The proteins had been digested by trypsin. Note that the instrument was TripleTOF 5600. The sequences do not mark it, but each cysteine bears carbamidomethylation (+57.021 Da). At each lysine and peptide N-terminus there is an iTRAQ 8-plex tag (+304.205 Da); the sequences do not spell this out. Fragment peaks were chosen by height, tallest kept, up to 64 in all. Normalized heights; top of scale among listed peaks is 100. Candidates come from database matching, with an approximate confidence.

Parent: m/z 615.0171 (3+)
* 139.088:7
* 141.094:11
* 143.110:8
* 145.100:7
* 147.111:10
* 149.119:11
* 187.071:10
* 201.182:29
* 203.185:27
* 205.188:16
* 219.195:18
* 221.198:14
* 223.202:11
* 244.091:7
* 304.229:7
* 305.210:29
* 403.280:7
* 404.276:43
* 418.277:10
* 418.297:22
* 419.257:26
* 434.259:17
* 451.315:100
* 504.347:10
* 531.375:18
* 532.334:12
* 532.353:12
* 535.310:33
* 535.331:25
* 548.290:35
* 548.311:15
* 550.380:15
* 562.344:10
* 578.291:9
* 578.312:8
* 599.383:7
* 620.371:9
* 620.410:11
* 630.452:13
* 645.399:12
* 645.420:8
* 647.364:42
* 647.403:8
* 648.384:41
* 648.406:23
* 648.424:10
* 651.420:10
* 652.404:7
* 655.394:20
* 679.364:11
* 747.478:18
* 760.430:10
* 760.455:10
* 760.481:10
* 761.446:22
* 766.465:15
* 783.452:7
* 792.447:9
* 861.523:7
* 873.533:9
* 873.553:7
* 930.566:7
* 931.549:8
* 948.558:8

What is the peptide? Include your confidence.
ILVAGDSMDSVK [high]

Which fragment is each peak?
| m/z | ion |
|---|---|
| 451.315 | y1 |
| 550.380 | y2 |
| 418.297 | b1 |
| 531.375 | b2 |
| 630.452 | b3 |
| 873.533 | b6 |
| 305.210 | tag ion |

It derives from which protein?
AP-2 complex subunit alpha (AP2A1, A0ABI7ZEH1), residues 154 to 165.

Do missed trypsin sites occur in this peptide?
No, none.